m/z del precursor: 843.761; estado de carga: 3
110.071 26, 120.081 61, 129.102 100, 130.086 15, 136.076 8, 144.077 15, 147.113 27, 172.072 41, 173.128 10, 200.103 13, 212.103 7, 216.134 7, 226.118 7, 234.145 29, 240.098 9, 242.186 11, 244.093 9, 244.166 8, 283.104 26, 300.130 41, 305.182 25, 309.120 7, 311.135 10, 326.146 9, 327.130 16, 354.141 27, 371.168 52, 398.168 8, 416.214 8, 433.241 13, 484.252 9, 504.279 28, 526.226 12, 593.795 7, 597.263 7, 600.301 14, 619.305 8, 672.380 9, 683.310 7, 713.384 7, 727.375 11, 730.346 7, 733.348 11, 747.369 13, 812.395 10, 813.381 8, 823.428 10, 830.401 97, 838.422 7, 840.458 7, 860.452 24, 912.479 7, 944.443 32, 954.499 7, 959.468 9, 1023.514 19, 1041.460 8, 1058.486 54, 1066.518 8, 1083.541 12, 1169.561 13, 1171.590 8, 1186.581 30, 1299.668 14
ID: unassigned

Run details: Organism of origin: Borreliella burgdorferi. Sample conditions: run type: fraction series; strain: B31-5A4; extract: total proteome, high pH reversed-phase fractionation; fraction: fraction 5.